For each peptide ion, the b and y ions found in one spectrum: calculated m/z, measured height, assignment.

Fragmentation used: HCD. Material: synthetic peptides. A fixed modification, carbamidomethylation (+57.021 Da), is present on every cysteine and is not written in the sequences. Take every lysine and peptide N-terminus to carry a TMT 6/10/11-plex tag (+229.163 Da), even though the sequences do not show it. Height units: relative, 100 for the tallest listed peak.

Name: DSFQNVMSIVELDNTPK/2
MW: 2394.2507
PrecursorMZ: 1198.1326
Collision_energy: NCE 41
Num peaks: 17
345.197 49 b1
376.276 32 y1
432.229 45 b2
473.328 100 y2
574.376 6 y3
579.298 38 b3
688.419 11 y4
707.356 49 b4
821.399 93 b5
916.530 3 y6
920.468 38 b6
1045.573 2 y7
1051.508 19 b7
1138.540 16 b8
1251.624 3 b9
1350.693 2 b10
1479.735 1 b11

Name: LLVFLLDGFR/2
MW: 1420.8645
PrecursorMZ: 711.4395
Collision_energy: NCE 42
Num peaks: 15
175.119 30 y1
322.187 3 y2
343.254 39 b1
379.209 100 y3
456.338 38 b2
494.236 29 y4
555.407 34 b3
702.475 30 b4
720.404 2 y6
815.559 11 b5
867.472 5 y7
928.643 3 b6
966.541 5 y8
1043.670 5 b7
1079.625 6 y9

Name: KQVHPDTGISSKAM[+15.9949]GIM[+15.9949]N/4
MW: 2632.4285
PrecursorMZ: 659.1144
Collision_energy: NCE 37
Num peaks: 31
133.061 24 y1
280.096 72 y2
294.218 2 b1++
358.247 5 b2++
388.569 12 b6+++
393.180 2 y3
407.781 21 b3++
422.252 4 b7+++
441.259 22 b8+++
450.202 2 y4
476.311 100 b4++
478.954 6 b9+++
507.965 4 b10+++
524.837 4 b5++
582.351 37 b6++
587.428 2 b1
597.237 2 y5
632.874 9 b7++
656.061 46 b12+++
661.385 40 b8++
668.274 2 y6
679.740 45 b13+++
715.487 4 b2
717.927 21 b9++
728.752 30 b14+++
747.759 51 b15+++
761.443 6 b10++
785.454 22 b16+++
814.555 8 b3
834.466 3 b17+++
951.614 15 b4